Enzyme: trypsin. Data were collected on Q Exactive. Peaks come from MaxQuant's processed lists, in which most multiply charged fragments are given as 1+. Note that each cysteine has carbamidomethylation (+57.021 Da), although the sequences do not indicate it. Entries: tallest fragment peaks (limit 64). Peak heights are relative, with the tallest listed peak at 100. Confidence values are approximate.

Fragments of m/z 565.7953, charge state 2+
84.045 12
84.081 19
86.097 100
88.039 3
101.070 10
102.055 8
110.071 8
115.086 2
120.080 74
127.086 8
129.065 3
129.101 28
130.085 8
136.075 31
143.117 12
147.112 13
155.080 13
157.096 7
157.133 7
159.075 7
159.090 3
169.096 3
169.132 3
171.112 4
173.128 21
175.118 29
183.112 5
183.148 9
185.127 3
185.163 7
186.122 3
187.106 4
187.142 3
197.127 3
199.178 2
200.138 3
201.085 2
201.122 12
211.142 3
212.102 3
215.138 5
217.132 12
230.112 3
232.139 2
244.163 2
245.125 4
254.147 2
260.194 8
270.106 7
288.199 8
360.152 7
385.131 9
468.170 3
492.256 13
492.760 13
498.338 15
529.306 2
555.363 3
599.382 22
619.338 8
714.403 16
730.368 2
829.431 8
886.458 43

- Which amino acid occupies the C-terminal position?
  R = arginine.

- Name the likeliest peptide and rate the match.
  1. FPGDDTPIIR	99%

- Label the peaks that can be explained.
  86.10  L/I immonium
120.08  F immonium
886.46  y8
175.12  y1
599.38  y5
714.40  y6
498.34  y4
155.08  int PG
492.76  y9++ isotope
492.26  y9++
217.13  a2
385.13  int PGDD
183.15  int PI-CO
127.09  int PG-CO
829.43  y7
288.20  y2
270.11  int PGD
245.13  b2
88.04  D immonium
211.14  int PI

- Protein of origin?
  Elongation factor Tu (tuf, A0A521G4R6), residues 163 to 172.